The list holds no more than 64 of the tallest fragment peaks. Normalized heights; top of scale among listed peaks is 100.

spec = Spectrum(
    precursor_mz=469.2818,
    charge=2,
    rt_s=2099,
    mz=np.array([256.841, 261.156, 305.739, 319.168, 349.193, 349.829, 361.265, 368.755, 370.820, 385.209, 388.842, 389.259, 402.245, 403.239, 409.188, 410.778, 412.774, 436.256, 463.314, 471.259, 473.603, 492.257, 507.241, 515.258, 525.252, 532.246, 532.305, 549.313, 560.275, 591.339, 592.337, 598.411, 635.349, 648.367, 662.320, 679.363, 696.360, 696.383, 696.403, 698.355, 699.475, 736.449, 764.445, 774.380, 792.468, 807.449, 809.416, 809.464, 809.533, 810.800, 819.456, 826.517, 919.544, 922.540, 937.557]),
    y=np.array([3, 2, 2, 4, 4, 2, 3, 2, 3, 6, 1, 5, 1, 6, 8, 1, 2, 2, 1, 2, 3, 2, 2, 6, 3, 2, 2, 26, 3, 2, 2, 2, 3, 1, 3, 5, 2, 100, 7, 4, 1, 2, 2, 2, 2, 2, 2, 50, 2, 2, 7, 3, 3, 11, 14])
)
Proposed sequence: KLFFNLR
Assignment confidence: fairly high
Mods: none
Elemental formula: C46H72N12O9
Error: -5.8 ppm
Cleavages seen: 4 of 6
Protein match: RNA polymerase sigma factor RpoH (rpoH, B8H3C3)
Stretches of unproven order: N5-R7
Marked peaks: y3 402.245, y4 549.313, y5 696.383, y6 809.464, p 937.557, internal FFN 409.188

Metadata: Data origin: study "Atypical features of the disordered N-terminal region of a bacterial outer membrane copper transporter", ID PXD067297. The specimen is from Caulobacter vibrioides NA1000. Sample details: strain: NA1000; medium: PYE. Proteolysis was carried out with trypsin. Instrument = timsTOF Pro.